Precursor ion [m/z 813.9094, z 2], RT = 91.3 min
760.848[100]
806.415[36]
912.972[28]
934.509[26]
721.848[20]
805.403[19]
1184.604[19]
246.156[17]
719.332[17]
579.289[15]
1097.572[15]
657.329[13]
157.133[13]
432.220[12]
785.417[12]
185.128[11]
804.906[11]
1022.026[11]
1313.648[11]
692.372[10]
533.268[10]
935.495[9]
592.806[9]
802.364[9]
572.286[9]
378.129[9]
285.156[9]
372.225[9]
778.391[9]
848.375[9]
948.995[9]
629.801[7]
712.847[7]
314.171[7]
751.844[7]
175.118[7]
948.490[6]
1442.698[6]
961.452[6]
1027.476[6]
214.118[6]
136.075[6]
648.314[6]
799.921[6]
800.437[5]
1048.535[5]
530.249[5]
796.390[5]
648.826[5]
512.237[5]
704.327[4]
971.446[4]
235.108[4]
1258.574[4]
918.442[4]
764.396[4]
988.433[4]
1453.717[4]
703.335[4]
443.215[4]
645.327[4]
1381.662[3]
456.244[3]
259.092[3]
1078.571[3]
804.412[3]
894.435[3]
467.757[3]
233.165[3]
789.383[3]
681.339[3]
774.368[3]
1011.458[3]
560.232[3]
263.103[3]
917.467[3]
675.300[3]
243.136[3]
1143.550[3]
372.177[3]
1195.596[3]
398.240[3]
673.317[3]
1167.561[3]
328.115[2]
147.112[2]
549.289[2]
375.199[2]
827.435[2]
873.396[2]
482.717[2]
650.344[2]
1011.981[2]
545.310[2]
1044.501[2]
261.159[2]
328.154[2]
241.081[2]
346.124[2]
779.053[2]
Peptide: ALEESYKNLFGEAR [99%]
Mods: none
Formula: C72H111N19O24
Monoisotopic mass: 1625.8049 Da
Precursor error: -0.4 ppm
Intensity explained: 46%
Matched peaks: 806.415 [y7]; 934.509 [y8]; 721.848 [y12^2]; 805.403 [prec-17^2]; 1184.604 [y10]; 246.156 [y2]; 579.289 [y5]; 1097.572 [y9]; 657.329 [y11^2]; 157.133 [a2]; 432.220 [y4]; 185.128 [b2]; 804.906 [prec-18^2]; 1313.648 [y11]; 692.372 [y6]; 592.806 [y10^2]; 778.391 [y13^2]; 712.847 [y12-18^2]; 314.171 [b3]; 175.118 [y1]; 1442.698 [y12]; 136.075 [Imm-Y]; 1048.535 [b9]; 530.249 [b5]; 512.237 [b5-18]; 443.215 [b4]; 1381.662 [b12]; 259.092 [internal EE]; 467.757 [y8^2]; 233.165 [internal LF-28]; 789.383 [y7-17]; 675.300 [b6-18]; 243.136 [internal LE]; 372.177 [internal LEE]; 1195.596 [b10]; 328.115 [internal EES-18]; 549.289 [y9^2]; 375.199 [y3]; 261.159 [internal LF]; 241.081 [internal EE-18]; 346.124 [internal EES]

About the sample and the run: Conditions of this sample: material: cell lysate; treatment: vehicle (DMSO); time: 4 h. Proteins were proteolysed with trypsin. Mass spectrometer used: Orbitrap Fusion.